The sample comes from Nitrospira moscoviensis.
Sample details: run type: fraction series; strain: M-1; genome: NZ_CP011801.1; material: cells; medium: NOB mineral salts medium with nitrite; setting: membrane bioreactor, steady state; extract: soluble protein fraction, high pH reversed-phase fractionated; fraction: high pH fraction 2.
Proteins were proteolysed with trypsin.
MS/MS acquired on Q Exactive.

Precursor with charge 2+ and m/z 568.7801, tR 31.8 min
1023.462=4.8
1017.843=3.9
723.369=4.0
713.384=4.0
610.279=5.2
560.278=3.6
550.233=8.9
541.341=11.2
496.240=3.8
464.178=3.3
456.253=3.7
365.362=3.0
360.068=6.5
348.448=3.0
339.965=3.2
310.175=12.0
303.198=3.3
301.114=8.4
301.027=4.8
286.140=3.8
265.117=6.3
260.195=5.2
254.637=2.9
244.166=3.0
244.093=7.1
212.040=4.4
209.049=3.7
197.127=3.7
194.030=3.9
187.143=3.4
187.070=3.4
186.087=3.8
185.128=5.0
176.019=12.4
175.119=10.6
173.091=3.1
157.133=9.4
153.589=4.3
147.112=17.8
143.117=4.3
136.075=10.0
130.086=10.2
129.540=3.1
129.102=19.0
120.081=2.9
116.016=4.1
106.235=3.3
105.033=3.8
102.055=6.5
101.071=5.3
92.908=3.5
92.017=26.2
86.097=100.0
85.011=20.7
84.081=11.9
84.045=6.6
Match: IGDQINADYK
How sure: 0.99
Modifications: none
Monoisotopic mass: 1135.5510 Da
Error: -4.7 ppm
Explained intensity: 51%
Backbone bonds with an ion: 7 of 9
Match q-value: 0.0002
Taxon: Nitrospira moscoviensis
Measured neutral mass: 1135.546 Da
Order not shown by the fragments: G2-D3, A7-D8
Ions assigned: 147.112 -> y1; 310.175 -> y2; 496.240 -> y4; 610.279 -> y5; 723.369 -> y6; 1023.462 -> y9; 286.140 -> b3; 129.102 -> y1-H2O; 130.086 -> y1-NH3; 143.117 -> a2; 560.278 -> precursor-NH3^2+; 301.114 -> internal GDQ; 464.178 -> internal NADY; 84.045 -> imm(Q-NH3); 84.081 -> imm(K-NH3); 86.097 -> imm(L/I); 101.071 -> imm(Q); 136.075 -> imm(Y)